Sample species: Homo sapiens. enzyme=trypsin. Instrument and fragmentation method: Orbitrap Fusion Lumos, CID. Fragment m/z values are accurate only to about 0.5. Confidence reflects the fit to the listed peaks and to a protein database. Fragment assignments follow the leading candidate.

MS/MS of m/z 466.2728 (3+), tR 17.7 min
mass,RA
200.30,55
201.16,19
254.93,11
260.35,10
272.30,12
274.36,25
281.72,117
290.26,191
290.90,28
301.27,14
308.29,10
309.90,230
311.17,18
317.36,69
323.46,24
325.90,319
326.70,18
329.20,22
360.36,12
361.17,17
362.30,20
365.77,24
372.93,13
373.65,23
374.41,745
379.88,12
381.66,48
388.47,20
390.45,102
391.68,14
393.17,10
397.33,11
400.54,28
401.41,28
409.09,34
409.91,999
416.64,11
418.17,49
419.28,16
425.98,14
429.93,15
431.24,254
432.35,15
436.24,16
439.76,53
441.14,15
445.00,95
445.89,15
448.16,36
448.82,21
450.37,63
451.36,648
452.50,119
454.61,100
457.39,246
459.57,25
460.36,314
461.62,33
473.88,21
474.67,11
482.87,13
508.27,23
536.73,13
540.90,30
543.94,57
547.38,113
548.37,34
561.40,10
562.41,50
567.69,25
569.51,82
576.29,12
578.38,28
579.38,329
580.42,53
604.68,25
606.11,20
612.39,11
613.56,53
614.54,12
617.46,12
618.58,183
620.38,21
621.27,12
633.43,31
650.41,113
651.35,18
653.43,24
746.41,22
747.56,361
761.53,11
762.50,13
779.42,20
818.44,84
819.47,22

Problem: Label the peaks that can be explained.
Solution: 451.36: y(1); 579.38: y(2); 290.26: y(2)^2+; 650.41: y(3); 325.90: y(3)^2+; 779.42: y(4); 390.45: y(4)^2+; 547.38: b(2); 309.90: b(3)^2+; 747.56: b(4); 374.41: b(4)^2+; 818.44: b(5); 409.91: b(5)^2+; 473.88: b(6)^2+; 562.41: y(2)-NH3; 633.43: y(3)-NH3; 460.36: precursor-H2O^3+; 452.50: y(1) isotope; 548.37: b(2) isotope; 580.42: y(2) isotope; 651.35: y(3) isotope; 819.47: b(5) isotope

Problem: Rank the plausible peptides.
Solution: (+304.21)-NQAEAQK(+304.21)
How sure: 99%
Lower-ranked matches: none in contention

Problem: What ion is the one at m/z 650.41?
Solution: That's y(3) at m/z 650.41, in other words the last 3 residues (AQK), charge 1+.

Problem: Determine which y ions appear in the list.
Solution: y1, y2, y3 and y4.

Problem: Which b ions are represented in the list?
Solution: b2, b3, b4, b5 and b6.